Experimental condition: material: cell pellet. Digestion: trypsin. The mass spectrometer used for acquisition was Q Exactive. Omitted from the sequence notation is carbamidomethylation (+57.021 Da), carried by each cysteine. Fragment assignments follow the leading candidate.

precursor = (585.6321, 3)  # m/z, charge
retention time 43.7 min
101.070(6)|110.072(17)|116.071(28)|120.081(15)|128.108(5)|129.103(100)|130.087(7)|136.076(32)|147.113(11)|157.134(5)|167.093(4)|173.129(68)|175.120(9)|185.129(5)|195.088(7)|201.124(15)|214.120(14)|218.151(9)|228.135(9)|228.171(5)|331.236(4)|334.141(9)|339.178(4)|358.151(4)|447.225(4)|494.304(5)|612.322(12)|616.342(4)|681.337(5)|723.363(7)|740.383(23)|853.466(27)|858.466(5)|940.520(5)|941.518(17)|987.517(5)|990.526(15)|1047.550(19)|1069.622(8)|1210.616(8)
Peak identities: 175.120 [y1]; 612.322 [y5]; 740.383 [y6]; 853.466 [y7]; 990.526 [y8]; 1047.550 [y9]; 1210.616 [y10]; 201.124 [b2]; 723.363 [y6-NH3]; 173.129 [a2]; 167.093 [int. GH-CO]; 195.088 [int. GH]; 214.120 [int. VN]; 228.135 [int. VQ]; 358.151 [int. YGH]; 101.070 [Q immonium]; 110.072 [H immonium]; 136.076 [Y immonium]
Assignment: SIVNMYGHLQGH[+15.9949]VQR - 0.70
Observed mass: 1753.874 Da